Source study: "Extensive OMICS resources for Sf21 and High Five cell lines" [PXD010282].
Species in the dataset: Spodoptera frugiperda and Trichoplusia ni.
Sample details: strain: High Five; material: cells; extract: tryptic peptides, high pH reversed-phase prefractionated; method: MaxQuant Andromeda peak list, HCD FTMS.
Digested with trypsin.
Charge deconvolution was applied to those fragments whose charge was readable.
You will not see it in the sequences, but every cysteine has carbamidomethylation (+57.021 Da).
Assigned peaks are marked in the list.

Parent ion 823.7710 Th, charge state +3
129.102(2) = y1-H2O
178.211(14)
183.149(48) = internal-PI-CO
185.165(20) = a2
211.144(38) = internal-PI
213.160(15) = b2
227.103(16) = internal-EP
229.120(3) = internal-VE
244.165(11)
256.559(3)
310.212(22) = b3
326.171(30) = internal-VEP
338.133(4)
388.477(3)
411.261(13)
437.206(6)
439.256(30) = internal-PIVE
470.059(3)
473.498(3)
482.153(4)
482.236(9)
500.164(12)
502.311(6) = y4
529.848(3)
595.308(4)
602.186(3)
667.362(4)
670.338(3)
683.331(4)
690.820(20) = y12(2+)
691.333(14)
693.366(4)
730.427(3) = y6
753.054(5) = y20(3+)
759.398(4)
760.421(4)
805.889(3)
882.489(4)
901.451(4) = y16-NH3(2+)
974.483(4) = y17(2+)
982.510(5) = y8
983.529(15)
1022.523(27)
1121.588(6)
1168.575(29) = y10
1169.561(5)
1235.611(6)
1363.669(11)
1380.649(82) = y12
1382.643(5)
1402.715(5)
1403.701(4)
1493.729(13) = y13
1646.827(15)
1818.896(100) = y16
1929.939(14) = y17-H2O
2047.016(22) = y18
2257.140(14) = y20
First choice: IVPIVEPEVLPDGEHDLDRAQK, probability 99%
Modified residues: none
Calculated monoisotopic mass: 2468.2911 Da
Share of listed intensity explained: 70%
Cleavages seen: 11 of 21
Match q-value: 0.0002
Measured neutral mass: 2468.291 Da